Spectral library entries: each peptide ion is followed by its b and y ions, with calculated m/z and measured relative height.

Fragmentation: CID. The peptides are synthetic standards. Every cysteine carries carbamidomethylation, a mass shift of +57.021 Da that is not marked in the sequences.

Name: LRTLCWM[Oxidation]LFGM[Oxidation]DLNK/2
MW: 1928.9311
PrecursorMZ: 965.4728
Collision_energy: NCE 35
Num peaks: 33
270.192 1 b2
371.240 3 b3
374.240 13 y3
477.242 2 y8(2+)
484.324 7 b4
489.238 5 b7(2+)
489.267 5 y4
619.315 1 b9(2+)
636.302 2 y5
644.355 10 b5
693.324 17 y6
721.343 3 b11(2+)
723.814 2 y11(2+)
778.857 2 b12(2+)
780.356 3 y12(2+)
830.434 100 b6
835.399 5 b13(2+)
840.392 15 y7
908.931 2 y14(2+)
953.476 14 y8
977.470 11 b7
1090.554 17 b8
1100.511 4 y9
1237.622 29 b9
1286.591 4 y10
1294.644 4 b10
1441.679 3 b11
1446.621 2 y11
1556.706 15 b12
1559.706 1 y12
1660.753 1 y13
1669.790 13 b13
1783.833 4 b14

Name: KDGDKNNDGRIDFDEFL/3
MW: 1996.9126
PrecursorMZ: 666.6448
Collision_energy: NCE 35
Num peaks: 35
244.129 1 b2
279.170 7 y2
301.151 1 b3
408.213 1 y3
416.178 2 b4
444.196 4 b8(2+)
472.707 1 b9(2+)
523.240 1 y4
544.273 1 b5
550.758 1 b10(2+)
556.275 1 y9(2+)
613.788 22 y10(2+)
658.315 2 b6
670.308 1 y5
738.347 5 b13(2+)
772.358 1 b7
785.335 1 y6
791.878 2 y13(2+)
795.861 16 b14(2+)
849.392 1 y14(2+)
860.382 100 b15(2+)
877.903 2 y15(2+)
887.385 1 b8
898.419 1 y7
933.916 83 b16(2+)
935.416 34 y16(2+)
944.407 1 b9
1054.520 1 y8
1100.508 1 b10
1111.542 2 y9
1213.592 1 b11
1226.569 1 y10
1328.619 1 b12
1340.612 1 y11
1454.655 1 y12

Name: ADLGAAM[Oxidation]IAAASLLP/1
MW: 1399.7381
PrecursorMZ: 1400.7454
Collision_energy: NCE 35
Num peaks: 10
646.286 1 b7
759.371 2 b8
901.445 2 b10
972.482 6 b11
1059.514 4 b12
1101.597 1 y12
1172.598 19 b13
1214.681 3 y13
1285.682 100 b14
1329.708 1 y14

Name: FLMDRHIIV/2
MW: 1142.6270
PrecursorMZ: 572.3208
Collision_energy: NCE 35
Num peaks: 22
231.170 8 y2
241.160 3 y4(2+)
261.160 3 b2
319.211 1 y5(2+)
332.168 1 b5(2+)
344.254 3 y3
392.200 1 b3
400.697 8 b6(2+)
442.245 11 y7(2+)
457.239 47 b7(2+)
481.313 6 y4
498.787 5 y8(2+)
507.227 3 b4
513.781 100 b8(2+)
637.414 4 y5
663.328 1 b5
752.441 3 y6
800.387 12 b6
883.482 12 y7
913.471 19 b7
996.566 1 y8
1026.555 1 b8

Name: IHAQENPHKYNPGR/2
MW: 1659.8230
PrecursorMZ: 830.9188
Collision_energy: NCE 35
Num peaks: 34
232.140 1 y2
251.150 11 b2
322.187 11 b3
329.193 23 y3
436.230 1 y7(2+)
443.236 29 y4
450.246 6 b4
484.757 1 y8(2+)
528.273 1 b9(2+)
541.778 4 y9(2+)
579.289 14 b5
606.299 62 y5
609.804 1 b10(2+)
666.826 2 b11(2+)
670.329 5 y11(2+)
693.331 45 b6
705.847 100 y12(2+)
715.352 1 b12(2+)
734.394 31 y6
743.863 1 b13(2+)
774.377 44 y13(2+)
790.384 5 b7
871.453 10 y7
927.443 18 b8
968.506 100 y8
1055.538 39 b9
1082.549 52 y9
1211.592 20 y10
1218.601 6 b10
1332.644 28 b11
1339.650 19 y11
1410.687 28 y12
1429.697 2 b12
1486.719 4 b13

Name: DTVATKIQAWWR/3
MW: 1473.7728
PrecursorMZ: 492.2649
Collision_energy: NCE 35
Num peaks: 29
175.119 1 y1
181.103 1 y2(2+)
217.082 9 b2
274.142 1 y3(2+)
309.661 1 y4(2+)
316.150 4 b3
361.198 1 y2
365.211 1 b7(2+)
373.690 1 y5(2+)
387.187 3 b4
429.240 2 b8(2+)
430.232 1 y6(2+)
464.759 2 b9(2+)
488.235 1 b5
544.804 19 y8(2+)
547.278 2 y3
557.798 1 b10(2+)
580.322 100 y9(2+)
616.330 1 b6
618.315 3 y4
629.856 64 y10(2+)
680.380 1 y11(2+)
729.414 1 b7
746.373 1 y5
857.473 1 b8
859.457 1 y6
928.510 1 b9
987.552 1 y7
1114.589 1 b10

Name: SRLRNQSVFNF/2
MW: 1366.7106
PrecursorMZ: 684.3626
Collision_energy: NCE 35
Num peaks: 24
244.140 8 b2
280.129 18 y2
314.188 4 b5(2+)
357.224 4 b3
378.217 11 b6(2+)
421.733 17 b7(2+)
427.198 9 y3
471.267 34 b8(2+)
513.326 18 b4
526.266 4 y4
544.802 47 b9(2+)
562.796 4 y9(2+)
601.823 100 b10(2+)
613.298 6 y5
627.369 12 b5
741.357 2 y6
755.427 5 b6
842.459 2 b7
855.400 3 y7
941.528 3 b8
1011.501 4 y8
1088.596 2 b9
1124.585 12 y9
1202.639 1 b10

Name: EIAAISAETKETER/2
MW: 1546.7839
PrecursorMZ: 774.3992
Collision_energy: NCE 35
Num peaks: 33
243.134 2 b2
304.162 1 y2
314.171 5 b3
385.208 13 b4
405.209 7 y3
446.722 1 y7(2+)
482.241 1 y8(2+)
498.292 4 b5
525.757 10 y9(2+)
534.252 11 y4
572.298 1 b11(2+)
582.299 10 y10(2+)
585.324 2 b6
617.817 18 y11(2+)
653.336 26 y12(2+)
656.361 1 b7
662.347 8 y5
687.343 1 b13(2+)
709.878 9 y13(2+)
763.394 18 y6
785.404 1 b8
886.452 2 b9
892.437 22 y7
963.474 29 y8
1014.547 1 b10
1050.506 100 y9
1143.589 4 b11
1163.590 26 y10
1234.627 7 y11
1244.637 1 b12
1305.664 7 y12
1373.679 3 b13
1418.749 1 y13

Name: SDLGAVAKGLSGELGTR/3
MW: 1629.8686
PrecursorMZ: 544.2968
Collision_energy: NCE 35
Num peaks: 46
167.098 1 y3(2+)
175.119 3 y1
203.066 6 b2
223.640 1 y4(2+)
276.167 6 y2
288.161 2 y5(2+)
316.150 10 b3
316.672 4 y6(2+)
333.188 52 y3
360.188 17 y7(2+)
371.708 2 b8(2+)
373.172 5 b4
400.219 3 b9(2+)
416.730 4 y8(2+)
444.209 21 b5
445.241 8 y9(2+)
446.272 25 y4
456.761 16 b10(2+)
500.277 29 b11(2+)
509.288 9 y10(2+)
528.788 8 b12(2+)
544.807 1 y11(2+)
575.315 9 y5
593.309 22 b13(2+)
594.341 39 y12(2+)
614.314 7 b7
629.859 16 y13(2+)
632.336 30 y6
649.851 42 b14(2+)
658.370 100 y14(2+)
678.362 10 b15(2+)
714.912 56 y15(2+)
719.368 39 y7
728.886 4 b16(2+)
742.409 5 b8
772.426 2 y16(2+)
799.431 6 b9
832.452 1 y8
889.474 11 y9
912.515 11 b10
999.547 2 b11
1017.569 1 y10
1056.568 1 b12
1088.606 1 y11
1185.611 2 b13
1187.674 1 y12